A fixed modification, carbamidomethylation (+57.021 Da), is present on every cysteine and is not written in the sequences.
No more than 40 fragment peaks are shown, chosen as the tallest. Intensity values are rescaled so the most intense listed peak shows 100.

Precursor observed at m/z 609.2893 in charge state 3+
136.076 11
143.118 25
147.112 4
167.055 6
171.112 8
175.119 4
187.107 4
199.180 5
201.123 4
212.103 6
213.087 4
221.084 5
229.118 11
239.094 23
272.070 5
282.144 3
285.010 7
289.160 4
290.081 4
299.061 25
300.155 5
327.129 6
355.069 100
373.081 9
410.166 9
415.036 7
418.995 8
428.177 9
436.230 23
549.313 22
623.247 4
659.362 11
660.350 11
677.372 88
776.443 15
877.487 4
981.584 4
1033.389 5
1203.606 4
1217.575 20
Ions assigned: 136.076 -> imm. Y | 143.118 -> a2 | 171.112 -> b2 | 175.119 -> y1 | 201.123 -> int TV | 213.087 -> int PD | 272.070 -> int EC-H2O | 282.144 -> b3-H2O | 289.160 -> y2 | 290.081 -> int EC | 300.155 -> b3 | 327.129 -> int PDN | 428.177 -> int PDNT | 436.230 -> y3 | 549.313 -> y4 | 623.247 -> b5 | 660.350 -> y5-NH3 | 677.372 -> y5 | 776.443 -> y6 | 877.487 -> y7 | 1033.389 -> b9-NH3 | 1203.606 -> y10
Potential peptides:
1. GIECYPDNTVQIFNR - 99%
Modifications: only the fixed ones | Theoretical neutral mass: 1824.8465 Da | Precursor mass error: -0.2 ppm | Share of listed intensity explained: 50% | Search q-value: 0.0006

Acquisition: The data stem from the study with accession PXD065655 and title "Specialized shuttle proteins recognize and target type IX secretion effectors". The sample is from Flavobacterium johnsoniae. Recorded for this sample: strain: CJ1827 (streptomycin-resistant derivative of ATCC 17061); material: cell lysate; medium: Casitone Yeast Extract (CYE); extract: anti-GFP co-immunoprecipitation after DSSO cross-linking. Digestion enzyme: trypsin. Spectra were acquired on Q Exactive Plus. Note that fragments of known charge are reported as if singly charged.